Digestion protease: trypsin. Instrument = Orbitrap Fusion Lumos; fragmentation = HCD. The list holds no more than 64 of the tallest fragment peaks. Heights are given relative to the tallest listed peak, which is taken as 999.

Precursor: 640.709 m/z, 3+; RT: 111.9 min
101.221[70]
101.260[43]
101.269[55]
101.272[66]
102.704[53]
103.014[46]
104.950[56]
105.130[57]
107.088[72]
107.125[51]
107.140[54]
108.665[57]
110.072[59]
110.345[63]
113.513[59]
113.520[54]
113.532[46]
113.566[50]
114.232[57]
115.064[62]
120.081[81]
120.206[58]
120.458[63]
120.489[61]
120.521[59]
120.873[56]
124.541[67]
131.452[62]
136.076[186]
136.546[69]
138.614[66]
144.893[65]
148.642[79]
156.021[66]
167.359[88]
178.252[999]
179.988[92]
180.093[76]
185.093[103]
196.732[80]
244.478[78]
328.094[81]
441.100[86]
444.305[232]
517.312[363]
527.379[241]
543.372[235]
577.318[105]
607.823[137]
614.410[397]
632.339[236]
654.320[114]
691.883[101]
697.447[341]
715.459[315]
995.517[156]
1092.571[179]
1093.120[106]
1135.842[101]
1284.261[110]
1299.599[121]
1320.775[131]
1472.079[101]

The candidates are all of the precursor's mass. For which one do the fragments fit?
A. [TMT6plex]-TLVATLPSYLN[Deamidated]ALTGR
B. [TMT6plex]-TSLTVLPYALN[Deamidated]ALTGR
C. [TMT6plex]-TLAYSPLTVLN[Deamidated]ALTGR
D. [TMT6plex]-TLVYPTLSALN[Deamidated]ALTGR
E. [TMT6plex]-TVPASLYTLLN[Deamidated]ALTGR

A
Matched b and y ions per candidate: 8 for A, 2 for B, 3 for C, 4 for D and 2 for E.

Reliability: secure, 99%
Assigned peaks: 517.312 [y5] | 632.339 [y6] | 995.517 [y9] | 1092.571 [y10] | 444.305 [b2] | 543.372 [b3] | 614.410 [b4] | 715.459 [b5] | 697.447 [b5-H2O] | 136.076 [immonium Y]